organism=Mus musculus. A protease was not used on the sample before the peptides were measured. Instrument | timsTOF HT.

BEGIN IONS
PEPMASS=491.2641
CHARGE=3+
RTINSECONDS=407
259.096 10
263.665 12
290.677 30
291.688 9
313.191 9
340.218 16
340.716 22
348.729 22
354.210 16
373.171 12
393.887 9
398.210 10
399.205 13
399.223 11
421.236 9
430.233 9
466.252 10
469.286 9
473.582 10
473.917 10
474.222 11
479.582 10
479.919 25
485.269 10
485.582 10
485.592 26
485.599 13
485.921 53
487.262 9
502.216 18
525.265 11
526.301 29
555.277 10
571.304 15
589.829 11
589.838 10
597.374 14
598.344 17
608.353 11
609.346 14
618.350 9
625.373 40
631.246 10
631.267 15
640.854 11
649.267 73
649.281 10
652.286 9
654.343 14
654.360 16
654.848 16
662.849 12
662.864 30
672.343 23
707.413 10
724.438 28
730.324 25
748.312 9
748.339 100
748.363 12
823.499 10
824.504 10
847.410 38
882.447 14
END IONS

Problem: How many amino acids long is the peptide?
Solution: The peptide has 13 residues.

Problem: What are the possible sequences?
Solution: KGKPDVVVKEDEE
Estimated probability: 99%

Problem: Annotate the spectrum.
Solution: 649.267 (y5), 748.339 (y6), 847.410 (y7), 672.343 (y12(2+)), 526.301 (b5), 625.373 (b6), 313.191 (b6(2+)), 724.438 (b7), 823.499 (b8), 598.344 (b11(2+)), 662.864 (b12(2+)), 259.096 (y2-H2O), 631.267 (y5-H2O), 730.324 (y6-H2O), 608.353 (b6-NH3), 707.413 (b7-NH3), 354.210 (b7-NH3(2+)), 589.829 (b11-NH3(2+)), 654.343 (b12-NH3(2+)), 597.374 (a6), 485.582 (parent-NH3(3+)), 502.216 (internal KEDE), 654.848 (b12-NH3(2+) M+1)

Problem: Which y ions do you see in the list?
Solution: y5, y6, y7 and y12.

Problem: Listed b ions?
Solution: b5, b6, b7, b8, b11 and b12.